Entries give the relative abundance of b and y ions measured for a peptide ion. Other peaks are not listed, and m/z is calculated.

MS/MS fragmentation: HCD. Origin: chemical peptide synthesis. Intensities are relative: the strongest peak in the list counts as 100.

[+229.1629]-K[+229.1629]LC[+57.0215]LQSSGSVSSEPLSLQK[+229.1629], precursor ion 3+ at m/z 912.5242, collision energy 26
376.276 10 y1
457.797 35 y6++
487.317 2 b4++
504.334 12 y2
551.346 8 b5++
594.862 5 b6++
609.351 2 y9++
617.418 6 y3
638.378 10 b7++
666.889 6 b8++
702.401 2 y11++
704.450 16 y4
710.405 26 b9++
759.939 42 b10++
803.455 30 b11++
846.971 16 b12++
911.493 100 b13++
914.587 69 y6
960.019 7 b14++
1016.561 9 b15++
1043.630 6 y7
1060.077 5 b16++
1101.685 3 b5
1116.619 4 b17++
1130.662 9 y8
1217.694 17 y9

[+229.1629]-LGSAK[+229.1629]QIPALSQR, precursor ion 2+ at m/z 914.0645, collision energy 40
175.119 74 y1
303.178 14 y2
343.254 38 b1
390.210 17 y3
400.276 26 b2
487.308 28 b3
503.294 12 y4
522.334 67 b6++
558.345 20 b4
574.331 8 y5
578.876 67 b7++
627.403 6 b8++
635.396 4 y9++
662.921 48 b9++
670.914 6 y10++
671.383 100 y6
714.430 3 y11++
719.463 17 b10++
742.941 15 y12++
762.979 7 b11++
784.468 30 y7
827.009 6 b12++
912.526 24 y8
915.603 39 b5
1043.661 83 b6
1156.745 38 b7
1253.798 5 b8
1269.784 14 y9
1324.835 10 b9
1340.821 10 y10
1427.853 7 y11
1437.919 4 b10
1484.875 34 y12
1653.010 25 b12

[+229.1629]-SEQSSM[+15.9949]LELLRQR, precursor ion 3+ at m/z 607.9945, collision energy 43
175.119 100 y1
230.143 5 y3++
286.685 7 y4++
303.178 46 y2
317.202 33 b1
343.227 55 y5++
407.748 8 y6++
446.245 95 b2
459.279 9 y3
464.290 29 y7++
572.363 8 y4
574.303 82 b3
581.324 9 y9++
661.335 44 b4
685.447 13 y5
748.367 55 b5
814.489 7 y6
895.403 5 b6
927.573 3 y7

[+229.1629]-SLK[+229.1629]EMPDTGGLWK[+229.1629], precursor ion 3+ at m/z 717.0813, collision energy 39
317.202 18 b1
376.276 58 y1
394.276 13 b3++
430.286 10 b2
458.797 100 b4++
524.317 53 b5++
551.808 3 y8++
562.355 48 y2
572.844 4 b6++
630.357 77 b7++
675.439 9 y3
680.881 6 b8++
709.392 13 b9++
732.461 13 y4
737.902 28 b10++
787.544 5 b3
789.482 18 y5
794.444 10 b11++
860.479 3 y11++
887.484 3 b12++
890.530 34 y6
916.587 11 b4
917.021 3 y12++
1005.557 6 y7
1047.627 6 b5
1102.609 25 y8
1233.650 4 y9
1259.707 4 b7
1362.693 1 y10
1474.798 1 b10

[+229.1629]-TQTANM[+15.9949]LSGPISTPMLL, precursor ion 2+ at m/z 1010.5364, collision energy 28
245.186 13 y2
376.226 4 y3
459.276 4 b2
473.279 100 y4
560.324 3 b3
574.327 11 y5
631.361 10 b4
661.359 3 y6
745.404 6 b5
871.496 4 y8
892.440 10 b6
1005.524 25 b7
1092.556 28 b8
1149.577 25 b9
1359.714 31 b11
1446.746 11 b12
1547.794 26 b13

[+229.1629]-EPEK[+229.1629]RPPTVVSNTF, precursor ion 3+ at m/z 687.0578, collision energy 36
166.086 91 y1
267.134 83 y2
359.213 78 b1
549.837 30 b5++
585.308 17 b3
697.414 13 b8++
737.933 13 y11++
746.948 35 b9++
796.482 39 b10++
839.998 39 b11++
850.980 22 y13++
897.020 100 b12++
947.544 13 b13++
961.499 4 y9

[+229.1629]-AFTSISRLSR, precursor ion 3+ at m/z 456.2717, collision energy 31
175.119 65 y1
262.151 14 y2
301.207 16 b1
366.230 9 y6++
375.235 34 y3
409.746 5 y7++
448.276 32 b2
460.270 8 y8++
496.790 24 b7++
533.804 24 y9++
549.323 34 b3
553.332 12 b8++
596.848 53 b9++
636.355 100 b4
749.440 15 b5

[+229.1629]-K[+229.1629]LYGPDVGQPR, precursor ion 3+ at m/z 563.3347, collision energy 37
175.119 8 y1
272.172 13 y2
294.218 18 b1++
350.760 18 b2++
384.704 2 y7++
432.291 22 b3++
457.252 9 y4
460.802 18 b4++
556.320 64 y5
566.842 100 b6++
587.428 8 b1
616.376 10 b7++
644.887 22 b8++
671.347 7 y6
700.512 3 b2
708.916 13 b9++
768.400 13 y7
825.421 31 y8
863.576 4 b3
920.597 4 b4
988.485 23 y9
1101.569 17 y10
1132.677 4 b6
1288.767 2 b8

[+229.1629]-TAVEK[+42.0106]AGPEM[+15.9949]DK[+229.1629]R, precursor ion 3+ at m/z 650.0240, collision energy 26
175.119 6 y1
266.692 100 y2++
324.206 2 y3++
331.218 4 b1
397.723 9 y4++
400.739 3 b5++
402.255 3 b2
436.258 1 b6++
501.323 3 b3
510.771 2 y6++
532.377 2 y2
539.282 5 y7++
574.800 3 y8++
630.366 9 b4
647.404 2 y3
651.334 17 b10++
659.853 10 y9++
724.374 2 y10++
773.908 2 y11++
800.472 3 b5
809.427 4 y12++
871.509 2 b6
887.477 5 b12++
928.530 3 b7
1154.625 2 b9
1416.688 3 b11